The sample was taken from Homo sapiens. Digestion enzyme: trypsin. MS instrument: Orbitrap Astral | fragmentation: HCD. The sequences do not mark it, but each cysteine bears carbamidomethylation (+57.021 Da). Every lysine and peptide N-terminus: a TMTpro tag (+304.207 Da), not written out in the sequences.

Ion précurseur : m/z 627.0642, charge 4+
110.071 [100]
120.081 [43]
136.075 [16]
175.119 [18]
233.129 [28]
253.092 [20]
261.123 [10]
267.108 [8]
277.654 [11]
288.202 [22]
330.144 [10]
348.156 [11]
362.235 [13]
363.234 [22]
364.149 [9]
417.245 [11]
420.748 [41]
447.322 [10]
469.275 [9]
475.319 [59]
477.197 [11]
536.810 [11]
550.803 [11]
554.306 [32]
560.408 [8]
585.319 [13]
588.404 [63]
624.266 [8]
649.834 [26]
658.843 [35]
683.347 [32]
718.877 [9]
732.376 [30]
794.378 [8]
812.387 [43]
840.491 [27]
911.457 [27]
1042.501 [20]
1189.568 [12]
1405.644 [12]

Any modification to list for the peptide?
None to report.

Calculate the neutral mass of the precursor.
Applying (m/z − 1.00728) × 4 yields 2504.228 Da.

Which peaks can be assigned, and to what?
imm(H) 110.071, imm(F) 120.081, imm(Y) 136.075, y_1 175.119, int PY-CO 233.129, int HD 253.092, int PY 261.123, int EH 267.108, y_4(2+) 277.654, y_2 288.202, int PYS-H2O 330.144, int PYS 348.156, b_1 362.235, b_4(2+) 363.234, int SEF 364.149, y_3 417.245, b_5(2+) 420.748, a_2 447.322, b_6(2+) 469.275, b_2 475.319, int PYSE 477.197, b_7(2+) 550.803, y_4 554.306, a_3 560.408, b_8-H2O(2+) 585.319, b_3 588.404, int PYSEF 624.266, b_9-H2O(2+) 649.834, b_9(2+) 658.843, y_5 683.347, b_10(2+) 732.376, y_6-H2O 794.378, y_6 812.387, b_5 840.491, y_7 911.457, y_8 1042.501, y_9 1189.568, y_11 1405.644

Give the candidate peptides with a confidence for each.
1. GIIHDPYSEFMVEEHELR, 0.99

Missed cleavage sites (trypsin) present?
None present.

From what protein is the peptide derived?
Gamma-tubulin complex component 2 (TUBGCP2, Q9BSJ2), residues 398 to 415.

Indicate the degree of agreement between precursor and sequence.
Computed m/z 627.0655, giving -2.1 ppm error.